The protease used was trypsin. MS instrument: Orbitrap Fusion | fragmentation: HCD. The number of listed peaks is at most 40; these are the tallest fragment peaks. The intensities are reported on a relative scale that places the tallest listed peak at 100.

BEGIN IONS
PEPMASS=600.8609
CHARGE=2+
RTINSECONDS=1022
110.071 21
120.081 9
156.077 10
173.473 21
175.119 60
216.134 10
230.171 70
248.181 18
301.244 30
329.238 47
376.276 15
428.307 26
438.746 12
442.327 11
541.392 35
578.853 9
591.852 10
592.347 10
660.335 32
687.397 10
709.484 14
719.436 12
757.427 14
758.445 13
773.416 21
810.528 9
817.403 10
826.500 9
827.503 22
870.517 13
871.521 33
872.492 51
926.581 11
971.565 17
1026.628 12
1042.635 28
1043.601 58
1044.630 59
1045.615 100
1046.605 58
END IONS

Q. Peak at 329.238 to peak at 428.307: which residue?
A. Measured gap 99.069 versus residue mass 99.068: a match to valine (V).

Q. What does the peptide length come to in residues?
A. Length: 9 residues.

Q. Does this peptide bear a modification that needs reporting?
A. Yes, list a TMT 6/10/11-plex tag on the N-terminus.

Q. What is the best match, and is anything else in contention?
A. (tmt)-VVLPATSER, secure, 99%

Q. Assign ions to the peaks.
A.
mz,ion
230.171,intact tag
175.119,y1+
872.492,y8+
329.238,b1+
541.392,b3+
660.335,y6+
301.244,a1+
428.307,b2+
773.416,y7+
709.484,b5+
592.347,prec-NH3++
591.852,prec-H2O++
810.528,b6+

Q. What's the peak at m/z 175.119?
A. m/z 175.119 is y1+: the last residue (R), charge 1+.

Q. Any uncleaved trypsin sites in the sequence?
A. The peptide contains none.

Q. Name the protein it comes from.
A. NACHT domain-containing protein (CHLRE_03g152550v5, A0A2K3DVT0), residues 107 to 115.